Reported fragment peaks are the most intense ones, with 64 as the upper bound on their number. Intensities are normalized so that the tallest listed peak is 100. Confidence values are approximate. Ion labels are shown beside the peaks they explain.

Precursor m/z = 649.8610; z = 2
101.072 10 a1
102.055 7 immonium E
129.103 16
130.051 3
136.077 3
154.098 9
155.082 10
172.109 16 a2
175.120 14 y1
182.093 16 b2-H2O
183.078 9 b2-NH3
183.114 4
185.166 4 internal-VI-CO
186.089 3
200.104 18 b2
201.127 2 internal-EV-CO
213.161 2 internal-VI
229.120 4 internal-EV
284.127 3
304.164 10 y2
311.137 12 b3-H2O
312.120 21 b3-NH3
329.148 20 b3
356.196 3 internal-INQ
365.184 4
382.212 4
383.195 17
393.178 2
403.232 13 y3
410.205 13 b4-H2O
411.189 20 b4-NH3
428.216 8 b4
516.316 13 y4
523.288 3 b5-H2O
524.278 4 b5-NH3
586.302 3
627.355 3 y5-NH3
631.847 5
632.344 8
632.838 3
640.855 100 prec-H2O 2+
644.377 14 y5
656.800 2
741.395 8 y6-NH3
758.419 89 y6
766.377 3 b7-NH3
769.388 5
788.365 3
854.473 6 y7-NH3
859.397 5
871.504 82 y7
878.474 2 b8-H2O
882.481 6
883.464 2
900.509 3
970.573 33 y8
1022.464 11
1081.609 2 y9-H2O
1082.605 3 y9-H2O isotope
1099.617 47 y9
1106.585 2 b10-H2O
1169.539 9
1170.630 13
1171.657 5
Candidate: QAEVINQLVER (prob. 99%)
Modified residues: none | Mass error: +6.5 ppm | Matched intensity: 80% | Backbone bonds with an ion: 9 of 10 | Neutral mass: 1297.707 Da | Order not fixed by the main ion series: Q1-A2
Probably co-isolated: KFYASDYFTR [z=2] - y4 586.30, y6 788.37, y7 859.40, b8 1022.46, y9 1169.54

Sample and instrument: The biological source of the sample is Acididesulfobacillus acetoxydans. The sample: strain: DSM 29876; material: cells; medium: anoxic basal medium with glycerol and yeast extract; time: mid-exponential phase; treatment: nitrate as electron acceptor (20 mM nitrate). Digestion was done with trypsin. Spectra from Orbitrap Exploris 480, fragmentation method HCD.